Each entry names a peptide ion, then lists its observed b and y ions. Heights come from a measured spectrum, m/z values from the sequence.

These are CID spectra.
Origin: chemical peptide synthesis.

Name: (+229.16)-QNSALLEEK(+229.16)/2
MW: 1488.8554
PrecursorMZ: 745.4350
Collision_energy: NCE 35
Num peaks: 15
358.229 41 b1
376.276 72 y1
472.272 33 b2
505.318 99 y2
559.304 42 b3
630.341 100 b4
634.361 65 y3
747.445 1 y4
856.509 52 b6
860.529 46 y5
931.566 35 y6
985.552 72 b7
1018.598 31 y7
1114.594 52 b8
1132.641 69 y8

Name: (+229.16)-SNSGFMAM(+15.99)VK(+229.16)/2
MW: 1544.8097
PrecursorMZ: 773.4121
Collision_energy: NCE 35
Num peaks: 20
317.202 12 b1
376.276 100 y1
431.245 22 b2
475.344 37 y2
518.277 25 b3
558.293 26 y8^2+
575.299 20 b4
615.315 6 y9^2+
622.380 15 y3
693.417 17 y4
722.367 42 b5
824.457 17 y5
853.408 28 b6
924.445 38 b7
971.526 12 y6
1028.547 17 y7
1071.480 20 b8
1115.579 17 y8
1170.548 46 b9
1229.622 12 y9

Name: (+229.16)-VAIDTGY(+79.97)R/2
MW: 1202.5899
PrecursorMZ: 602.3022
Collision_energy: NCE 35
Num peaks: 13
175.119 1 y1
329.239 13 b1
400.276 12 b2
475.170 4 y3
513.360 10 b3
576.218 100 y4
628.387 95 b4
691.245 6 y5
729.434 5 b5
786.456 6 b6
804.329 8 y6
875.366 20 y7
1029.486 6 b7

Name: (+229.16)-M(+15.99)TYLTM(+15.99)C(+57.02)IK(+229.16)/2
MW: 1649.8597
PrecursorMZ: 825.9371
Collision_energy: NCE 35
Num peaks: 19
376.276 100 y1
377.206 37 b1
449.240 1 y5^2+
478.253 24 b2
489.360 23 y2
587.314 4 y7^2+
637.838 7 y8^2+
641.317 50 b3
649.390 51 y3
754.401 63 b4
796.426 83 y4
855.448 30 b5
897.474 59 y5
1002.484 14 b6
1010.558 53 y6
1162.514 14 b7
1173.621 41 y7
1274.669 43 y8
1275.599 63 b8

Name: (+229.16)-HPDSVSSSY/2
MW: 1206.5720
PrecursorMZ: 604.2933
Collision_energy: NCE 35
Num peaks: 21
182.081 14 y1
269.113 20 y2
333.674 8 b4^2+
356.145 9 y3
367.229 32 b1
383.208 24 b5^2+
426.724 54 b6^2+
443.177 26 y4
464.282 8 b2
470.240 22 b7^2+
513.756 100 b8^2+
542.246 35 y5
579.309 27 b3
629.278 5 y6
666.341 11 b4
744.305 5 y7
765.409 65 b5
841.357 26 y8
852.441 36 b6
939.473 24 b7
1026.505 9 b8

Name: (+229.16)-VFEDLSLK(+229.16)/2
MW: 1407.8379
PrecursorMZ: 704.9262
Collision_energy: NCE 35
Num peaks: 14
329.239 29 b1
376.276 31 y1
476.307 14 b2
489.360 18 y2
576.392 31 y3
605.350 32 b3
689.476 98 y4
720.377 100 b4
804.503 34 y5
833.461 18 b5
920.493 16 b6
933.545 19 y6
1033.577 12 b7
1080.614 58 y7

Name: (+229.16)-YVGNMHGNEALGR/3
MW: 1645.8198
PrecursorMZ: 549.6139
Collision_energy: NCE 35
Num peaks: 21
175.119 3 y1
232.140 4 y2
345.224 5 y3
393.234 4 b1
416.262 19 y4
427.217 49 y8^2+
466.237 34 b6^2+
492.302 9 b2
494.747 32 b7^2+
545.304 5 y5
578.270 4 y11^2+
616.290 27 b9^2+
627.804 5 y12^2+
651.809 18 b10^2+
659.347 23 y6
663.366 38 b4
708.351 10 b11^2+
716.369 100 y7
736.861 8 b12^2+
794.407 66 b5
853.427 13 y8

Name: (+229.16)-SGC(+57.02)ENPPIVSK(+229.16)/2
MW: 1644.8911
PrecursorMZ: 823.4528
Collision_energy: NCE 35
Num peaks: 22
317.202 4 b1
374.224 2 b2
376.276 11 y1
435.287 3 y6^2+
463.308 32 y2
534.254 9 b3
562.376 24 y3
636.845 2 y9^2+
663.297 34 b4
675.460 4 y4
772.513 23 y5
777.340 100 b5
869.566 97 y6
874.393 12 b6
971.445 2 b7
983.609 24 y7
1084.529 18 b8
1112.651 5 y8
1183.598 20 b9
1270.630 6 b10
1272.682 2 y9
1329.703 6 y10